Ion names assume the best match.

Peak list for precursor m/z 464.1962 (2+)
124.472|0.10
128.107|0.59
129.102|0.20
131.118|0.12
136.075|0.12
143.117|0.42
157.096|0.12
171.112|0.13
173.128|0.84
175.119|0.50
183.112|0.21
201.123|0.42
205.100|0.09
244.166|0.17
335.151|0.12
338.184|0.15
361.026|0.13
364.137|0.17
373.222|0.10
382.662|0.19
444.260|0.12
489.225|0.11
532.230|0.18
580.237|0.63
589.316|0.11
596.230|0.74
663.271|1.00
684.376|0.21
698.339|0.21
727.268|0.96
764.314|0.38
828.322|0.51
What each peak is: {"y_1": 175.119, "y_2": 335.151, "y_4": 580.237, "y_5": 727.268, "y_5^2": 364.137, "y_6": 828.322, "b_2": 201.123, "y_5-64": 663.271, "y_6-64": 764.314, "b_2-18": 183.112, "a_2": 173.128}
ID: VTM(ox)NMC(cam)R, probability 0.60 / VTMNM(ox)C(cam)R, probability 0.40
Organism: Bos taurus

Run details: The sample comes from Canis lupus familiaris. Peptides were generated by digestion with trypsin. The instrument used was Q Exactive.